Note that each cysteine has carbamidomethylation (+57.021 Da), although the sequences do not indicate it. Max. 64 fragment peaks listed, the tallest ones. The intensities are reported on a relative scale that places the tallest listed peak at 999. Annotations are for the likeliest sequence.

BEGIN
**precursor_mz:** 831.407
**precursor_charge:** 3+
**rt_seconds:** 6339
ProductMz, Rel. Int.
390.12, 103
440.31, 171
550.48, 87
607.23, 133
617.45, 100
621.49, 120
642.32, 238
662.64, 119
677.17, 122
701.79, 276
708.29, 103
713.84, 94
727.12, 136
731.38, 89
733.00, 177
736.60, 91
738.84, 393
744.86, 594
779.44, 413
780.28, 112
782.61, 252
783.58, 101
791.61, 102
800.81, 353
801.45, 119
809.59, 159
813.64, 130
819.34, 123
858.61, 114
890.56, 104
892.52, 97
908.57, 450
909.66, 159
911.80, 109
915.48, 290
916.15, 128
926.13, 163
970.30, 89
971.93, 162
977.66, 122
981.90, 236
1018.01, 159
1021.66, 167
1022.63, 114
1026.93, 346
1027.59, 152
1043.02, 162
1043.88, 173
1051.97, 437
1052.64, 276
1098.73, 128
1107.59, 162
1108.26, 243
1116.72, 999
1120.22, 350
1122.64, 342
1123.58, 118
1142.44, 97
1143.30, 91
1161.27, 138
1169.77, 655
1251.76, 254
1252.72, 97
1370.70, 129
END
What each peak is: y3 (440.31); y5 (642.32); y6 (779.44); y7 (908.57); y8 (1021.66); y9 (1122.64); y10 (1251.76); y12++ (733.00); y13++ (800.81); y14++ (858.61); y15++ (915.48); y16++ (971.93); y17++ (1051.97); y18++ (1116.72); y18+++ (744.86); y19+++ (782.61); b4 (550.48); b7 (892.52); b9 (1142.44); b10++ (621.49); b11 (1370.70); b12++ (736.60); b15++ (926.13); b17++ (1026.93); b18++ (1120.22); b19++ (1169.77); y7-H2O (890.56); y6 isotope (780.28); y7 isotope (909.66); y8 isotope (1022.63); y9 isotope (1123.58); y10 isotope (1252.72)
What it could be:
- FLECLNDK[Label:13C(6)15N(2)]NVETIEHSDWVK[Label:13C(6)15N(2)] - very strong
Formula: C97[13C]12H166N24[15N]4O36S; Calculated mass: 2491.2024 Da; Intensity explained: 63%; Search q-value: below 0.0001; Protein match: Acetolactate synthase (ilvB, A0A0H3K9N7); Position in protein: 355-374; Species: Staphylococcus aureus

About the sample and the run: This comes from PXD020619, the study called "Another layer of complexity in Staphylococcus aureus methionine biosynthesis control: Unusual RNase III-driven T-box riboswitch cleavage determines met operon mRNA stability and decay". Origin (species): Staphylococcus aureus subsp. aureus str. Newman. The proteins underwent trypsin digestion. Fragmentation | CID. Expect fragment mass errors of up to 0.5 m/z.